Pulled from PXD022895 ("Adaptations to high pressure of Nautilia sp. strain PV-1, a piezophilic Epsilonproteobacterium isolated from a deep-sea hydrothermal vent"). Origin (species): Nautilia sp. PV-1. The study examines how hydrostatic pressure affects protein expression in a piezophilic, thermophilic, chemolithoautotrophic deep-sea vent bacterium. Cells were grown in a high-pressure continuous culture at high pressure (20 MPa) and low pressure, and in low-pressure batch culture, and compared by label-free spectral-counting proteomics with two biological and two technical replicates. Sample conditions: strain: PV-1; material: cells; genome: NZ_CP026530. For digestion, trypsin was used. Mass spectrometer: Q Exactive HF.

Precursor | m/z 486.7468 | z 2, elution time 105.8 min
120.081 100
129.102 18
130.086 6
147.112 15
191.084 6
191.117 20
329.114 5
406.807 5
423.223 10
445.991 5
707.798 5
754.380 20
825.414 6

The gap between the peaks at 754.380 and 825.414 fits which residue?
The residue matching the gap of 71.034 is alanine (A), residue mass 71.037.

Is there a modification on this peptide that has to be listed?
No reportable modification.

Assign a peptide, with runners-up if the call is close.
FASMLFEK (98%)

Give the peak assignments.
y_1+ 147.112
y_3+ 423.223
y_6+ 754.380
y_7+ 825.414
y_1-H2O+ 129.102
y_1-NH3+ 130.086
a_2+ 191.117
F immonium 120.081

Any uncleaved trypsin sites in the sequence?
Count: 0.